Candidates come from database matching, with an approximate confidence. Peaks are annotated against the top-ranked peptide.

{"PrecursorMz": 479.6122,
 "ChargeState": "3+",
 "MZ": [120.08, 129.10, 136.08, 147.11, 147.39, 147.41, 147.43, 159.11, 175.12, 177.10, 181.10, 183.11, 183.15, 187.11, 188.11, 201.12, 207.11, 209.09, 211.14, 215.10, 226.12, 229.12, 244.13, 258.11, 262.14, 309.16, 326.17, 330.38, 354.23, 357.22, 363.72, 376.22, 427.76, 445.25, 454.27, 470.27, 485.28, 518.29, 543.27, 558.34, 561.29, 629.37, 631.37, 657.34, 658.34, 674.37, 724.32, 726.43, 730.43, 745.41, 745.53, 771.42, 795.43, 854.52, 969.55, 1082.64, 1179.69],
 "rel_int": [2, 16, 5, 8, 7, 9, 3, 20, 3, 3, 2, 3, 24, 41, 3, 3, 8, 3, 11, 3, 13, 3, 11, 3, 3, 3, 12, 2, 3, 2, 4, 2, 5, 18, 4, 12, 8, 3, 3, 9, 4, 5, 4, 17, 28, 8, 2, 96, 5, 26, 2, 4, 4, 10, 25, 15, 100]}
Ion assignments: 175.12 y1; 445.25 y4; 558.34 y5; 629.37 y6; 726.43 y7; 363.72 y7++; 854.52 y8; 427.76 y8++; 969.55 y9; 485.28 y9++; 1082.64 y10; 1179.69 y11; 183.15 IP-CO internal; 201.12 ID-CO internal; 211.14 IP internal; 229.12 ID internal; 244.13 DK internal; 326.17 PID internal; 357.22 IDK internal; 454.27 PIDK internal
Shortlist:
1. SGIPIDKPALGVNR: confident, 99%
Formula: C63H109N19O19; Calculated mass: 1435.8147 Da; Error: +0.0 ppm; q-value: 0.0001; Protein: 3-ketoacyl-CoA thiolase, mitochondrial-like (LOC113502219, A0A7E5WH75); Position in protein: 81-94; Species: Trichoplusia ni; Neutral mass: 1435.815 Da; Residues whose order the peaks leave open: S1-I3, G11-N13

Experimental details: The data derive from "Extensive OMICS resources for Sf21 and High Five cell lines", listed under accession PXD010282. Species in the dataset: Spodoptera frugiperda and Trichoplusia ni. Sample details: strain: High Five; material: cells; extract: tryptic peptides, high pH reversed-phase prefractionated; method: MaxQuant Andromeda peak list, HCD FTMS. The peptides come from proteins digested with trypsin. Multiply charged fragments may be listed at their singly charged m/z, since the data were charge-deconvoluted.